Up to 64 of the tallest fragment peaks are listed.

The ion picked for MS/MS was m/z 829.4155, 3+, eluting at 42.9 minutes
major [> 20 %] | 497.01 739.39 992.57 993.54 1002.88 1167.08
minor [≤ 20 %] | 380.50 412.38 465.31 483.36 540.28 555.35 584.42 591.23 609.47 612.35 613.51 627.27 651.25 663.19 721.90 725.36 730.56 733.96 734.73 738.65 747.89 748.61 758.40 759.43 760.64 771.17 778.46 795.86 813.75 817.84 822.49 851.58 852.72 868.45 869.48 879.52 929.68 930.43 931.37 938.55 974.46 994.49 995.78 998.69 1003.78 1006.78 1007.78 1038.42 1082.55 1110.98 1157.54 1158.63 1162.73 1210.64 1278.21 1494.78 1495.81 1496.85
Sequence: GPP[Oxidation]GSAGSP[Oxidation]GKDGLNGLP[Oxidation]GPIGPP[Oxidation]GP[Oxidation]R
Assignment confidence: doubtful, 30%
Competing matches: GPP[Oxidation]GSAGSP[Oxidation]GKDGLNGLP[Oxidation]GPIGP[Oxidation]P[Oxidation]GPR [doubtful, 30%]; GP[Oxidation]PGSAGSP[Oxidation]GKDGLNGLP[Oxidation]GPIGPP[Oxidation]GP[Oxidation]R [doubtful, 5%]; GP[Oxidation]PGSAGSP[Oxidation]GKDGLNGLP[Oxidation]GPIGP[Oxidation]P[Oxidation]GPR [doubtful, 5%]; none of these [doubtful, 30%]
Positional isomers that this scan does not fully resolve.
Neutral mass: 2485.225 Da
Marked peaks (first sequence): 465.31 is b6-H2O, 483.36 is b6, 497.01 is y10++, 540.28 is b7, 555.35 is y5, 612.35 is y6, 613.51 is y6 isotope, 627.27 is b8, 663.19 is b15++, 725.36 is y7, 747.89 is b17++, 822.49 is y8, 879.52 is y9, 992.57 is y10, 993.54 is y10 isotope, 1002.88 is y21++, 1006.78 is b23-NH3++, 1038.42 is y22++, 1162.73 is y12, 1210.64 is b14, 1494.78 is b17, 1495.81 is b17 isotope

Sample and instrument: The sample was prepared from Mus musculus. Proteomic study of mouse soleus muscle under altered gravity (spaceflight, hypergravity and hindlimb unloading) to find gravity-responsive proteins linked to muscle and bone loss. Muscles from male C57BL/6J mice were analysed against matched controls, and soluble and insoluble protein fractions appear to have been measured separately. Proteins were proteolysed with trypsin. Note that the data were acquired on LTQ Orbitrap Elite with CID fragmentation. Fragment m/z values are accurate only to about 0.5.